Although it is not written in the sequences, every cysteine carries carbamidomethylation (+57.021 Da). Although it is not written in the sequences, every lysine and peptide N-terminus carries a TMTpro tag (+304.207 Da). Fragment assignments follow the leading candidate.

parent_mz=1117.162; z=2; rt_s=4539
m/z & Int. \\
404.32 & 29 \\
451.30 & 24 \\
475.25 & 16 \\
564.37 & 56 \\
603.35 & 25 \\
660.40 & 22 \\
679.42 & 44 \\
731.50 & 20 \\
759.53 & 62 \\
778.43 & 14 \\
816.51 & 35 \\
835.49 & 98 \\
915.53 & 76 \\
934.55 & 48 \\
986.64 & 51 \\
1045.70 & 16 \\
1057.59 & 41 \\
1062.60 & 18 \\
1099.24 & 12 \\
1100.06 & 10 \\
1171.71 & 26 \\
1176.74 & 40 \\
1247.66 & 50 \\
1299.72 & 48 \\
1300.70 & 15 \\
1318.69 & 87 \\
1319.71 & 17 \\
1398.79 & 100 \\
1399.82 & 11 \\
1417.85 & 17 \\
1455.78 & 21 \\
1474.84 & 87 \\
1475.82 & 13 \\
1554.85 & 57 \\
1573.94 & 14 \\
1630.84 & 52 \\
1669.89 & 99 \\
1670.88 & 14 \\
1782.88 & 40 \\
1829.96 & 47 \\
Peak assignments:
| m/z | ion |
|---|---|
| 404.32 | b1 |
| 451.30 | y1 |
| 475.25 | b2 |
| 564.37 | y2 |
| 603.35 | b3 |
| 660.40 | b4 |
| 679.42 | y3 |
| 731.50 | a5 |
| 759.53 | b5 |
| 778.43 | y4 |
| 816.51 | b6 |
| 835.49 | y5 |
| 915.53 | b7 |
| 934.55 | y6 |
| 986.64 | b8 |
| 1057.59 | b9 |
| 1062.60 | y7 |
| 1171.71 | b10 |
| 1176.74 | y8 |
| 1247.66 | y9 |
| 1299.72 | b11 |
| 1318.69 | y10 |
| 1319.71 | y10 isotope |
| 1398.79 | b12 |
| 1417.85 | y11 |
| 1455.78 | b13 |
| 1474.84 | y12 |
| 1475.82 | y12 isotope |
| 1554.85 | b14 |
| 1573.94 | y13 |
| 1630.84 | y14 |
| 1669.89 | b15 |
| 1670.88 | b15 isotope |
| 1782.88 | b16 |
| 1829.96 | y16 |
Likeliest peptide: VAQGVGVAANQVGVDLK (confident)
Calculated monoisotopic mass: 2232.3087 Da | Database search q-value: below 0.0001 | Source protein: Peptide deformylase (def, A0A291QFZ6) | Taxon: Streptomyces formicae | Measured neutral mass: 2232.309 Da | Residues the ladder does not order: none

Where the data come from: Species of origin: Streptomyces formicae. Experimental condition: material: whole-cell biomass; medium: SFM agar; time: 5 days growth. For digestion, trypsin was used. Run on Orbitrap Eclipse, fragmented with CID. Fragment m/z values are accurate only to about 0.5.